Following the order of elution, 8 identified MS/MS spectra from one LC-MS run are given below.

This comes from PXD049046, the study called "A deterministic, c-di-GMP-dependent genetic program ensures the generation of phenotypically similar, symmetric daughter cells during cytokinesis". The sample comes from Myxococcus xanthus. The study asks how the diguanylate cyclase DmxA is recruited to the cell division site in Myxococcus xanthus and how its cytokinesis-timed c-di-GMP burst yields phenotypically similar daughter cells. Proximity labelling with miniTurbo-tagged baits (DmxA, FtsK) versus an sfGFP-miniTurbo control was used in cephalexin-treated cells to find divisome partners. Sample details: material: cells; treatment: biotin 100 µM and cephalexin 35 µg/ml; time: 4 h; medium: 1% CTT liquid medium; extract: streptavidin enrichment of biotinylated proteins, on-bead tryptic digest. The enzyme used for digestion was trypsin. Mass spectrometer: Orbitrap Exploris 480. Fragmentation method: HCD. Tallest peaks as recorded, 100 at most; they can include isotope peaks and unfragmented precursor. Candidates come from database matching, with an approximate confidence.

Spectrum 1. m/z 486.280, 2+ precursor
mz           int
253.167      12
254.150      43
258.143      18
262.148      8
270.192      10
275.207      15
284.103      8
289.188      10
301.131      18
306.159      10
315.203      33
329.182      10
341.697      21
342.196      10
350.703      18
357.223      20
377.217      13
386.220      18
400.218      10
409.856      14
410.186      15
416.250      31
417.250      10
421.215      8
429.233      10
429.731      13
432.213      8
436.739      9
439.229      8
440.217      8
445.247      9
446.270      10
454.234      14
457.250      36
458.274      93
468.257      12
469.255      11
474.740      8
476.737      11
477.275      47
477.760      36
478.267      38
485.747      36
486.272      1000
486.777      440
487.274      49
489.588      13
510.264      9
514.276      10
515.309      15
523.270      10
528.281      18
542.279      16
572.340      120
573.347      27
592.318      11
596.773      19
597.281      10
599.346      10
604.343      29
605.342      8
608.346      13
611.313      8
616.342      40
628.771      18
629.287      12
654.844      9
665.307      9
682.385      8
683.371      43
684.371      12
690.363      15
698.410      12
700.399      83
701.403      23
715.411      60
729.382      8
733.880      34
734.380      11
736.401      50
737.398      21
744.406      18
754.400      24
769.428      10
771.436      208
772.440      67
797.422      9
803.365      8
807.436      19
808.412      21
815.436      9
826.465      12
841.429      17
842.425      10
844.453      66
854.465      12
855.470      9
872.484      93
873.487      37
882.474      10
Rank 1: VTAQGVTAPK - very strong, 99%
Modified residues: none; Protein: DUF2169 domain-containing protein (MXAN_7132, Q1CWH8); Species: Myxococcus xanthus; Measured neutral mass: 970.545 Da
Fragment matches: 254.150: b3-H2O, 258.143: internal-GVT, 315.203: y3, 329.182: internal-GVTA, 341.697: y7-H2O++, 342.196: y7-H2O++ 13C, 350.703: y7++, 377.217: y8-H2O++, 386.220: y8++, 400.218: b4, 416.250: y4, 417.250: y4 13C, 439.229: b5-H2O, 440.217: b5-NH3, 477.275: p-H2O++, 572.340: y6, 573.347: y6 13C, 682.385: y7-H2O, 683.371: y7-NH3, 684.371: y7-NH3 13C, 700.399: y7, 701.403: y7 13C, 771.436: y8, 772.440: y8 13C, 807.436: b9-H2O, 854.465: y9-H2O, 855.470: y9-H2O 13C, 872.484: y9, 873.487: y9 13C

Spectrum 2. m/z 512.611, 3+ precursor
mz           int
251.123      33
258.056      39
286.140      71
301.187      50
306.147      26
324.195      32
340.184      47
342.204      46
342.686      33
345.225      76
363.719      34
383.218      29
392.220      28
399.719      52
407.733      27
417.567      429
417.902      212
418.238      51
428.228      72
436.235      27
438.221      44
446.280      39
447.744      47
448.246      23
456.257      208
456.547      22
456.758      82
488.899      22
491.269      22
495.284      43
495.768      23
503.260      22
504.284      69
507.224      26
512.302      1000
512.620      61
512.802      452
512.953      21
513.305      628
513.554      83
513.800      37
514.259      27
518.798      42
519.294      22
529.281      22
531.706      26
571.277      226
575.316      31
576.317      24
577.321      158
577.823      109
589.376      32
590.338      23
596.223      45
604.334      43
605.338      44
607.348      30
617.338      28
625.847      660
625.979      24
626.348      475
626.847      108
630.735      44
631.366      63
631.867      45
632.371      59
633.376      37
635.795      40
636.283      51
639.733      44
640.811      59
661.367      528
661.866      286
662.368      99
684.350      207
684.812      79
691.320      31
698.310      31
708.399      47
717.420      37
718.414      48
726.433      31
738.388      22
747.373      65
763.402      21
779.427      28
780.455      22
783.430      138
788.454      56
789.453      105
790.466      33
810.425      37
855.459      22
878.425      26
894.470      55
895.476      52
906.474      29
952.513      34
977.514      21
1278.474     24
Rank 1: DVAPELPPRTDAVR - strong, 90%
Modified residues: none; Measured neutral mass: 1534.811 Da
Fragment matches: 286.140: b3, 340.184: internal-PEL, 345.225: y3, 407.733: y7++, 417.567: y11+++, 417.902: y11+++ 13C, 418.238: y11+++ 13C2, 447.744: y8-NH3++, 448.246: y8-NH3++ 13C, 456.257: y8++, 456.758: y8++ 13C, 504.284: y9-NH3++, 577.321: y10++, 577.823: y10++ 13C, 617.338: y11-NH3++, 625.847: y11++, 626.348: y11++ 13C, 626.847: y11++ 13C2, 661.367: y12++, 661.866: y12++ 13C, 662.368: y12++ 13C2
Likely interfering peptide: EIVIGMAHR, charge 2, m/z 513.28; its peaks: 342.204: b3, 383.218: y3, 514.259: y4, 571.277: y5, 783.430: y7

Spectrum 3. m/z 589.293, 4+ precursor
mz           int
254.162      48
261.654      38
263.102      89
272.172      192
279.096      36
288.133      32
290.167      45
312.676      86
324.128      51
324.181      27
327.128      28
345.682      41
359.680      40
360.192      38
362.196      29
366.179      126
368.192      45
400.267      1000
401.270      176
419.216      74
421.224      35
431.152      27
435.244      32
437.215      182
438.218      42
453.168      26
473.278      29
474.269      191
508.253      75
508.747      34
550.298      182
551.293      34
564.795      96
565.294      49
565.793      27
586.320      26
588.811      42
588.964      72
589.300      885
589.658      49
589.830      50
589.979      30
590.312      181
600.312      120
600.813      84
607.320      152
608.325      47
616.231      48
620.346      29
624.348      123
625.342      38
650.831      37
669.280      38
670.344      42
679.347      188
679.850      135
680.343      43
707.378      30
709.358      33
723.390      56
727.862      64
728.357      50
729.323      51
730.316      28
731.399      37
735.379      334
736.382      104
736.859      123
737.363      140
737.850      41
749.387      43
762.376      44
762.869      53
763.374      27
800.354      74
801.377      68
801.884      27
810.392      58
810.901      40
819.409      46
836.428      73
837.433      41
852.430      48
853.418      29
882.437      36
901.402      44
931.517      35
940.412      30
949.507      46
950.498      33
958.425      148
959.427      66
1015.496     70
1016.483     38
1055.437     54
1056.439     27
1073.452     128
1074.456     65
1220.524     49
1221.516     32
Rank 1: DLHALGQFDGTALYEHADPRK - very strong, 99%
Modified residues: none; Protein: 1,4-alpha-glucan branching enzyme GlgB (glgB, Q1D654); Species: Myxococcus xanthus; Measured neutral mass: 2353.143 Da
Fragment matches: 254.162: internal-PR, 263.102: internal-FD, 324.128: internal-HAD, 359.680: b7-NH3++, 362.196: y6++, 366.179: b3, 368.192: b7++, 400.267: y3, 401.270: y3 13C, 437.215: b4, 438.218: b4 13C, 508.253: y8++, 550.298: b5, 564.795: y9++, 565.294: y9++ 13C, 565.793: y9++ 13C2, 586.320: y5, 600.312: y10++, 600.813: y10++ 13C, 607.320: b6, 608.325: b6 13C, 650.831: y11++, 670.344: b13++, 679.347: y12++, 679.850: y12++ 13C, 709.358: y19+++, 723.390: y6, 727.862: y13-H2O++, 728.357: y13-H2O++ 13C, 735.379: b7, 736.382: b7 13C, 736.859: y13++, 737.363: y13++ 13C, 801.377: y14-H2O++, 801.884: y14-H2O++ 13C, 810.392: y14++, 810.901: y14++ 13C, 852.430: y7, 882.437: b8, 1015.496: y8

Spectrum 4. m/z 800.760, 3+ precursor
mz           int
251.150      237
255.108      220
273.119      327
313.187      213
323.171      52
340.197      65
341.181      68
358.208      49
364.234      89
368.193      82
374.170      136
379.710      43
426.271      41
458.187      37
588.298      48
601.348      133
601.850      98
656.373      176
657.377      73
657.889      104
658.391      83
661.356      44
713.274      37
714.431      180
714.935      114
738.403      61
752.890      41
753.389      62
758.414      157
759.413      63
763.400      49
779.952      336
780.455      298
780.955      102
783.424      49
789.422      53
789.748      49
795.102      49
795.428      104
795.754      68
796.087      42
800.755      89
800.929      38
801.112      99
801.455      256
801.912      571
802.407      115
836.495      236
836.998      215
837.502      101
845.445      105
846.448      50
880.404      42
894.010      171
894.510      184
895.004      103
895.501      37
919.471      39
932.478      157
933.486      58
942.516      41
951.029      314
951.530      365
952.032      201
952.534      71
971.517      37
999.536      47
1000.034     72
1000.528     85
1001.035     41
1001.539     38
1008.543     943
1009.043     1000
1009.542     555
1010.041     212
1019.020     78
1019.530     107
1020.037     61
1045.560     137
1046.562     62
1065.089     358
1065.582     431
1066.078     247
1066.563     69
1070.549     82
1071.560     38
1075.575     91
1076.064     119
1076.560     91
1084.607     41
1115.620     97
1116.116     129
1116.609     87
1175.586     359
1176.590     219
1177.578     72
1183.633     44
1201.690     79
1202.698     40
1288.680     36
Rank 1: LHLSLAFNPSHLEAVDPVVEGR - strong, 90%
Modified residues: none; Measured neutral mass: 2399.258 Da
Fragment matches: 251.150: b2, 364.234: b3, 656.373: y6, 657.377: y6 13C, 752.890: y14++, 753.389: y7-H2O, 1019.020: y19++, 1019.530: y19++ 13C, 1020.037: y19++ 13C2, 1066.563: y20-H2O++, 1070.549: y10, 1071.560: y10 13C, 1075.575: y20++, 1183.633: y11

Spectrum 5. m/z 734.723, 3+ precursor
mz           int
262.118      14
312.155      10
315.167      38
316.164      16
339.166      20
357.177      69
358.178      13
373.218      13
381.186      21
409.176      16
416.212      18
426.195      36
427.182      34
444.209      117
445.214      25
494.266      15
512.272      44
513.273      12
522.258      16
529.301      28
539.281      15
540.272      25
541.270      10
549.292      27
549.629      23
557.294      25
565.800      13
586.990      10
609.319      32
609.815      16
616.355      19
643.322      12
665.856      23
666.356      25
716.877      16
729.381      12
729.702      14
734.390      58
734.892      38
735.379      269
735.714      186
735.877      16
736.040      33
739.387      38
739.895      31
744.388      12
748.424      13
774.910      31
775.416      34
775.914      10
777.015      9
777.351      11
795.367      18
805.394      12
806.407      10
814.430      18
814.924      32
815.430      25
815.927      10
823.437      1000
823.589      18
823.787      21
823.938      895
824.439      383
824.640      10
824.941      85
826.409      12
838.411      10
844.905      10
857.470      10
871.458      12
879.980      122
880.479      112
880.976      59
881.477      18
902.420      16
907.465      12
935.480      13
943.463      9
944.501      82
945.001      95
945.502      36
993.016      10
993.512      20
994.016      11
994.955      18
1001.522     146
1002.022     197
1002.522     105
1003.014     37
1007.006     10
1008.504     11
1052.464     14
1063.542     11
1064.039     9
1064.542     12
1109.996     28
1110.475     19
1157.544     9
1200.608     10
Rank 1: SLNELPAFLSGLSGAESRPTR - very strong, 99%
Modified residues: none; Protein: Xaa-Pro aminopeptidase (pepP, Q1DAR8); Species: Myxococcus xanthus; Measured neutral mass: 2201.147 Da
Fragment matches: 315.167: b3, 316.164: internal-PAF, 339.166: internal-LNE-H2O, 357.177: internal-LNE, 358.178: internal-LNE 13C, 373.218: y3, 416.212: a4, 426.195: b4-H2O, 427.182: b4-NH3, 444.209: b4, 445.214: b4 13C, 529.301: a5, 539.281: b5-H2O, 540.272: b5-NH3, 557.294: b5, 565.800: y11++, 609.319: y12++, 609.815: y12++ 13C, 616.355: y5, 665.856: y13++, 666.356: y13++ 13C, 739.387: y14++, 739.895: y14++ 13C, 774.910: y15++, 775.416: y15++ 13C, 775.914: y15++ 13C2, 814.430: y16-H2O++, 814.924: y16-NH3++, 815.430: y16-NH3++ 13C, 815.927: y16-NH3++ 13C2, 823.437: y16++, 823.938: y16++ 13C, 824.439: y16++ 13C2, 824.941: y16++ 13C3, 871.458: y17-NH3++, 879.980: y17++, 880.479: y17++ 13C, 880.976: y17++ 13C2, 881.477: y17++ 13C3, 943.463: y9-NH3, 944.501: y18++, 945.001: y18++ 13C, 945.502: y18++ 13C2, 993.016: y19-NH3++, 993.512: y19-NH3++ 13C, 994.016: y19-NH3++ 13C2, 1001.522: y19++, 1002.022: y19++ 13C, 1002.522: y19++ 13C2, 1200.608: y12-NH3

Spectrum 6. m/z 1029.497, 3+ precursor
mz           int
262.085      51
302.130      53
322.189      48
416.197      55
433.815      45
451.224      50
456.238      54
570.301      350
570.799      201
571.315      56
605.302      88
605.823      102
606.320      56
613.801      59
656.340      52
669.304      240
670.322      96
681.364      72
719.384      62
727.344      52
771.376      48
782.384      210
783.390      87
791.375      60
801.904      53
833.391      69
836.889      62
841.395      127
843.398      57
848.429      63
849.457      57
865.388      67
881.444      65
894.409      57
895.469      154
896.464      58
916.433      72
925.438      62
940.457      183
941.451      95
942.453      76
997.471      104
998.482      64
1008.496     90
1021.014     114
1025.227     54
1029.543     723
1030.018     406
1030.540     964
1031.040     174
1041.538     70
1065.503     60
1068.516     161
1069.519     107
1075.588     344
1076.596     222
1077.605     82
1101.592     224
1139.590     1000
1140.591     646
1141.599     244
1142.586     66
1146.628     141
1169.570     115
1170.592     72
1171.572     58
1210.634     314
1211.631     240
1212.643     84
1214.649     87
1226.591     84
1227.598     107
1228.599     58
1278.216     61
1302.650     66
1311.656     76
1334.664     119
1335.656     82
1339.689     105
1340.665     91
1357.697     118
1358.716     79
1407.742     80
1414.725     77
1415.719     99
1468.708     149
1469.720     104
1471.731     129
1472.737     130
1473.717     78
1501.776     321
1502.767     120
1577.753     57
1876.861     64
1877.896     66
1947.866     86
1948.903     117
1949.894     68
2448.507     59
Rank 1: LTDHLTC(cam)VGATGLEM(ox)GGFAPFLLAM(ox)EFR - very strong, 99%
Modified residues: carbamidomethylation on C7, oxidation on M15 and oxidation on M25; Protein: NADH-quinone oxidoreductase subunit D (nuoD, Q1D8S7); Species: Myxococcus xanthus; Measured neutral mass: 3085.469 Da
Fragment matches: 262.085: internal-TC(cam), 322.189: y2, 451.224: y3, 570.301: y9++, 570.799: y9++ 13C, 605.302: y5-CH4SO, 605.823: y10++, 606.320: y10++ 13C, 613.801: b12++, 669.304: y5, 681.364: b6, 782.384: y6, 783.390: y6 13C, 836.889: b16++, 841.395: b7, 865.388: b17++, 895.469: y7, 940.457: b8, 997.471: b9, 998.482: b9 13C, 1065.503: y20-NH3++, 1068.516: b10, 1069.519: b10 13C, 1139.590: y9, 1140.591: y9 13C, 1141.599: y9 13C2, 1146.628: y10-CH4SO, 1169.570: b11, 1210.634: y10, 1211.631: y10 13C, 1212.643: y10 13C2, 1226.591: b12, 1227.598: b12 13C, 1228.599: b12 13C2, 1339.689: b13, 1340.665: y11-NH3, 1357.697: y11, 1407.742: y13-CH4SO, 1414.725: y12, 1415.719: y12 13C, 1468.708: b14, 1469.720: b14 13C, 1471.731: y13, 1472.737: y13 13C, 1876.861: b18, 1947.866: b19

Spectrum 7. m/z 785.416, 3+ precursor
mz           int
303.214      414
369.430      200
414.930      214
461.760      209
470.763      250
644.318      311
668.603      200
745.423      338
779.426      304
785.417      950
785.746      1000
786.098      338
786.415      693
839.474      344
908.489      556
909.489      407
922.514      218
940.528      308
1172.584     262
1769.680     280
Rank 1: ARGVVLQDTLETYYDLVDKR - strong, 90%
Modified residues: none; Protein: 4-hydroxyphenylpyruvate dioxygenase (hppD, A0A7Y4IEA7); Species: Myxococcus xanthus; Measured neutral mass: 2353.226 Da
Fragment matches: 303.214: y2, 461.760: b9-H2O++, 470.763: b9++, 745.423: y6, 779.426: p-H2O+++, 785.417: p+++, 785.746: p+++ 13C, 839.474: b8, 908.489: y7, 909.489: y7 13C, 922.514: b9-H2O, 940.528: b9, 1172.584: y9

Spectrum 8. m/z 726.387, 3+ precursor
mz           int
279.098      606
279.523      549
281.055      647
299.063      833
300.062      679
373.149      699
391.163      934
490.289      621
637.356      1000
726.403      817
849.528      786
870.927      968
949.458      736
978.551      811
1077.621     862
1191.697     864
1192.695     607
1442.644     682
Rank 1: EFNIGSNPQLVEVLFTELK - strong, 90%
Modified residues: none; Protein: DNA polymerase I (polA, A0AAE6FZW6); Species: Myxococcus xanthus; Measured neutral mass: 2176.139 Da
Fragment matches: 373.149: b3-H2O, 391.163: b3, 490.289: y4, 637.356: y5, 978.551: y8, 1077.621: y9